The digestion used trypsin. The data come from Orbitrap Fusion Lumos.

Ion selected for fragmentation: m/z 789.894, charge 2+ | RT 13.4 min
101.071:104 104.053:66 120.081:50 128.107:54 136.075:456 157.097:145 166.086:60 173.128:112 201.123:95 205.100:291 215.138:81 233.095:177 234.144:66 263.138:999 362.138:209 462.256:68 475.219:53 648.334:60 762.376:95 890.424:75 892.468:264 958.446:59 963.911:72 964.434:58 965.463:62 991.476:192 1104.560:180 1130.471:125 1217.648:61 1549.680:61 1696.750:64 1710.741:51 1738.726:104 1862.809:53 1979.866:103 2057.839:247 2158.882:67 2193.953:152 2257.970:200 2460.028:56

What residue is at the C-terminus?
K, lysine.

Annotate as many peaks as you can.
234.144: y2 +SK; 462.256: y4 +DL; 648.334: y5 +W; 762.376: y6 +N; 890.424: y7 +Q; 991.476: y8 +T; 1104.560: y9 +L; 1217.648: y10 +L; 233.095: b2 +TM; 362.138: b3 +E; 475.219: b4 +L; 205.100: a2; 101.071: immonium Q; 104.053: immonium M

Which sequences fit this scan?
TMELLTQNWDLSK, near certain